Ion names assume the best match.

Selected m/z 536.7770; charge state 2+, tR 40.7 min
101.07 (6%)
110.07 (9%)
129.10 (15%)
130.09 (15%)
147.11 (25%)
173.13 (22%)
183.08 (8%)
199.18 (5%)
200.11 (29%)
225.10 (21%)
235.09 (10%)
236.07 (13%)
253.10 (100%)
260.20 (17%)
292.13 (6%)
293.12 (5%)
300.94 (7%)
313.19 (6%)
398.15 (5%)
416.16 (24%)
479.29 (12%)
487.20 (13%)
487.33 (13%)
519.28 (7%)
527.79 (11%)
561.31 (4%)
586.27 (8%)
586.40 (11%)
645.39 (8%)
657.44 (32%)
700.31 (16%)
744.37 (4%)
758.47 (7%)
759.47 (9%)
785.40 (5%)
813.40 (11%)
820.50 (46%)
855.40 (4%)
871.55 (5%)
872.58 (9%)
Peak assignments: {"y1": 147.11, "a2": 173.13, "y1-NH3": 130.09, "y6": 744.37, "y7-NH3": 855.40}
Peptide: SLQTEYGFK
ID confidence: 0.90
Calculated monoisotopic mass: 1071.5237 Da; Precursor mass error: +14.7 ppm; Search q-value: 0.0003; From protein: / Glutamine transport system permease protein GlnP (TC 3.A.1.3.2) (C122C_0943, A0A9Q3XTB2); Location: 150-158; Neutral mass: 1071.539 Da; Order not shown by the fragments: S1-Q3, T4-F8

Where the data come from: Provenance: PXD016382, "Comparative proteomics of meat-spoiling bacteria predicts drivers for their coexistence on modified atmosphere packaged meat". Recorded for this sample: material: bacterial cells; medium: meat simulation medium; time: exponential growth phase. Proteolytic enzyme: trypsin. Recorded with HCD fragmentation (instrument: Q Exactive HF-X).